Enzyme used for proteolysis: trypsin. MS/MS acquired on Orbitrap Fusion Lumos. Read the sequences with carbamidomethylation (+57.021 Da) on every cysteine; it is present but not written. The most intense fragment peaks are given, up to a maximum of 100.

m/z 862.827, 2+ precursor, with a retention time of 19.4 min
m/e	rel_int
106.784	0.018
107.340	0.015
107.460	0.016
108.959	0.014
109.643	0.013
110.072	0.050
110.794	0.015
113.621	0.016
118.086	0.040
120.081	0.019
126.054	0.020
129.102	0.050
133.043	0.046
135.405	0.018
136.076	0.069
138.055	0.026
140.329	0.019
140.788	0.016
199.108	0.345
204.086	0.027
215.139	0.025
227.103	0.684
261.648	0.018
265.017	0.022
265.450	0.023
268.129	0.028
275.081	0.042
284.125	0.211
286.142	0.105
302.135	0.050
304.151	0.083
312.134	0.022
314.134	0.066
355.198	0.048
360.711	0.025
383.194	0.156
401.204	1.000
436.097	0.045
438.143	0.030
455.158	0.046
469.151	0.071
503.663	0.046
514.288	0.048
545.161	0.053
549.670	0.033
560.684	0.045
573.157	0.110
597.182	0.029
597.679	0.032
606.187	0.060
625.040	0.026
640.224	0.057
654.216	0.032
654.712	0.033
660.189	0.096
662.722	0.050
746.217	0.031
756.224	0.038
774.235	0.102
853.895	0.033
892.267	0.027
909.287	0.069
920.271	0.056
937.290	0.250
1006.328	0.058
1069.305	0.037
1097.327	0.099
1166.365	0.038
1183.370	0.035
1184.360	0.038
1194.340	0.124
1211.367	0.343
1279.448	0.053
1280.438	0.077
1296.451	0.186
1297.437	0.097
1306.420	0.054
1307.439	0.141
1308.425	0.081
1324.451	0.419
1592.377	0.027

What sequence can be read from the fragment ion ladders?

For precursor m/z 862.827 and charge 2+: neutral mass 1723.639 Da.

y series, C-terminal residue first, counted from water plus a proton (19.018):
y1 118.086: +99.068 = V
y? 304.151: +186.065 = a gap that could be W, or A + D, or E + G
y? 401.204: +97.053 = P
y? 514.288: +113.084 = L/I
Gap from the last y ion to MH+: 1210.36 = an open gap

b series, read from the N-terminus, beginning at a proton (1.007):
b? 436.097: +435.090 = an open gap
b? 573.157: +137.060 = H
b? 660.189: +87.032 = S
b? 774.235: +114.046 = N
b? 937.290: +163.055 = Y
b? 1097.327: +160.037 = C(+57.02)
b? 1211.367: +114.040 = N
b? 1324.451: +113.084 = L/I

Together the steps give [435.090]HSNYCNLP[186.065]V, with each open stretch written as its mass. Any L could be I.

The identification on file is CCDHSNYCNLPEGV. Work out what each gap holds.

435.090 = C[Carbamidomethyl]C[Carbamidomethyl]D (calculated 435.088)
186.065 = EG (calculated 186.064)
Peptide mass: 1723.639 Da (calculated).

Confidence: very high, 99%
Ion assignments: y1 118.086, y3 304.151, y4 401.204, y5 514.288, b3 436.097, b4 573.157, b5 660.189, b6 774.235, b7 937.290, b7 2+ 469.151, b8 1097.327, b9 1211.367, b9 2+ 606.187, b10 1324.451, y3-H2O 286.142, y4-H2O 383.194, b6-H2O 756.224, b7-NH3 920.271, b9-NH3 1194.340, b9-H2O 2+ 597.182, b9-NH3 2+ 597.679, b10-NH3 2+ 654.216, a1 133.043, a4 545.161, a9 1183.370, a10 1296.451, PE-CO internal 199.108, PE internal 227.103, CN internal 275.081, PEG internal 284.125, NYC internal 438.143, immonium H 110.072, immonium Y 136.076, b10-NH3 2+ M+1 654.712